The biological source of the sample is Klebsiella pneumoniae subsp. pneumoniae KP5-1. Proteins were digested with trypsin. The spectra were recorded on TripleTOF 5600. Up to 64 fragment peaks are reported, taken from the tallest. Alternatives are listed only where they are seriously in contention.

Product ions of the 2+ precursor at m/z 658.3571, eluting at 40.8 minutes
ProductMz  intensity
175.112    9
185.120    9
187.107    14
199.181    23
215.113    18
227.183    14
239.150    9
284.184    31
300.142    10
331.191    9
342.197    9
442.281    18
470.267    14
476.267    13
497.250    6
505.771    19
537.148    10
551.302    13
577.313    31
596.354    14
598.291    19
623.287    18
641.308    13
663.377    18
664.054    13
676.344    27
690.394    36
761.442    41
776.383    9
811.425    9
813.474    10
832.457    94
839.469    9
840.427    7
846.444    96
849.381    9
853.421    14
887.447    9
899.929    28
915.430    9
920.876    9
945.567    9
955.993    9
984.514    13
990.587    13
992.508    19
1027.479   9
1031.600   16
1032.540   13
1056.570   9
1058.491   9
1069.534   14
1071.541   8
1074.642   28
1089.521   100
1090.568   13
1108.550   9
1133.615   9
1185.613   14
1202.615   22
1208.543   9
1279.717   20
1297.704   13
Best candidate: LLGWGLVDTWR - confident
Molecular formula: C63H94N16O15 | Precursor mass error: -6.7 ppm | Cleavages seen: 6 of 10 | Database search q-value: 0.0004 | Order not shown by the fragments: G5-L6, V7-W10
Assigned peaks:
* 175.112 = y1
* 199.181 = a2
* 227.183 = b2
* 284.184 = b3
* 442.281 = a4
* 470.267 = b4
* 676.344 = y5
* 846.444 = y7
* 1032.540 = y8
* 1071.541 = y9-H2O
* 1089.521 = y9
* 1185.613 = y10-NH3
* 1202.615 = y10